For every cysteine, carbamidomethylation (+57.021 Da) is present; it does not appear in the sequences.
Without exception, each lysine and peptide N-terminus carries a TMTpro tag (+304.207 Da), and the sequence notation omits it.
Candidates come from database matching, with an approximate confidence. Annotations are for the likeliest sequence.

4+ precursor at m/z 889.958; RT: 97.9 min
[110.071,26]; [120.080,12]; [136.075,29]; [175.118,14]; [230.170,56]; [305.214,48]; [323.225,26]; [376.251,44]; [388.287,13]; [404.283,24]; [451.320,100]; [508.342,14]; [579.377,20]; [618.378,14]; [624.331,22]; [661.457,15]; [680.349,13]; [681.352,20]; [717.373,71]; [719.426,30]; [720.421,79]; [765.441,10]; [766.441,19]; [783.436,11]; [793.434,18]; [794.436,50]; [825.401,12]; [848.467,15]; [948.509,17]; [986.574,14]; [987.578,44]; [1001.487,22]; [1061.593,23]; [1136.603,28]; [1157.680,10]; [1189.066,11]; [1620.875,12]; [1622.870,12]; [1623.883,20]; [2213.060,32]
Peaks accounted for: 451.320: y1 | 579.377: y3 | 783.436: y5 | 376.251: b1 | 717.373: b4 | 825.401: b12²⁺ | 1001.487: b16²⁺ | 2213.060: b18 | 136.075: immonium Y | 305.214: cleaved tag
Assignment: APEDPLSMSCTRPPSAPNYLTAIGM[+15.9949]GAK, probability 90%
PTMs: oxidation on M25
Molecular formula: C141[13C]14H252N36[15N]4O48S3
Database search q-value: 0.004
Protein match: Ephrin type-A receptor 2 (Epha2, Q03145)
Protein positions: 317-344
Precursor neutral mass: 3555.803 Da

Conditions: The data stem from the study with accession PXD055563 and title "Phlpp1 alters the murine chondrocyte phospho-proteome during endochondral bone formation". Sample: Mus musculus. The sample: material: chondrocytes; extract: total protein (unenriched); fraction: 08. Proteins were cut into peptides with trypsin. Instrument | Orbitrap Fusion Lumos.